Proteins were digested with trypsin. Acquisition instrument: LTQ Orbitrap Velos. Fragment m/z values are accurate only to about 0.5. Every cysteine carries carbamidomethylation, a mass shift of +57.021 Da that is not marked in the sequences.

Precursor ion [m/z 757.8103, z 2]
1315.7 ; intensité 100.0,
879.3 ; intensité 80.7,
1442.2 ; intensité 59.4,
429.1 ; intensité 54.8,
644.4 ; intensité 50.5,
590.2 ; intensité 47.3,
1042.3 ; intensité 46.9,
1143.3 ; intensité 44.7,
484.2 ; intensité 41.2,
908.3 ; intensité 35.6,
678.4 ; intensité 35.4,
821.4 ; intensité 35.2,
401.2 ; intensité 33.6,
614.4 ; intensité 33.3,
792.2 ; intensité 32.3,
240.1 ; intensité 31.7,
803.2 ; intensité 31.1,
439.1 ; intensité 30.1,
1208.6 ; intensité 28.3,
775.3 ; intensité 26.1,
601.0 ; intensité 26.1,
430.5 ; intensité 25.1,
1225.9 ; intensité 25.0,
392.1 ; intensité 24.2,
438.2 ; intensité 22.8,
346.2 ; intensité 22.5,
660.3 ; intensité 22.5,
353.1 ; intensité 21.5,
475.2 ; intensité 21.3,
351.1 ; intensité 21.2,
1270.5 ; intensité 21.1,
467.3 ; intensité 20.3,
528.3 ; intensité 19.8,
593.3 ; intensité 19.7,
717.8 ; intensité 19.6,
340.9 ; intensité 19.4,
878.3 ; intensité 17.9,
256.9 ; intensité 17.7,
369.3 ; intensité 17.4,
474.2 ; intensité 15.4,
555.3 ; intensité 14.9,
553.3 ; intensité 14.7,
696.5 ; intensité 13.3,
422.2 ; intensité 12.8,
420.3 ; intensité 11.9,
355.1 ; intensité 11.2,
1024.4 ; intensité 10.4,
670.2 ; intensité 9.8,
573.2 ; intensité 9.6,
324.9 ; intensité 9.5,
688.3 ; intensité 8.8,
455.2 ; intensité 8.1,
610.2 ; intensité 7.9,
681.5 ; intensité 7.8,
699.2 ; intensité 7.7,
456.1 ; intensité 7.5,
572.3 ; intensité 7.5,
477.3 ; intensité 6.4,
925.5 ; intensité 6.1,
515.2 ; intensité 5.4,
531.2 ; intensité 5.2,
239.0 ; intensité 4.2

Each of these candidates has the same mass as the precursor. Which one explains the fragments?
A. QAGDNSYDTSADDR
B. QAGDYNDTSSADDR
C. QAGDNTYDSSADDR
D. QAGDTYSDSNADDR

Selected: D, QAGDTYSDSNADDR. b and y ions matched in the spectrum: 7 for A, 5 for B, 6 for C and 10 for D.

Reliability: 99%
Matched peaks: 590.2 [y5+], 792.2 [y7+], 879.3 [y8+], 1042.3 [y9+], 1143.3 [y10+], 1315.7 [y12+], 256.9 [b3+], 925.5 [b9+], 573.2 [y5-NH3+], 660.3 [y6-NH3+], 775.3 [y7-NH3+], 1024.4 [y9-H2O+], 239.0 [b3-H2O+], 240.1 [b3-NH3+], 355.1 [b4-NH3+], 455.2 [b5-H2O+], 908.3 [b9-NH3+]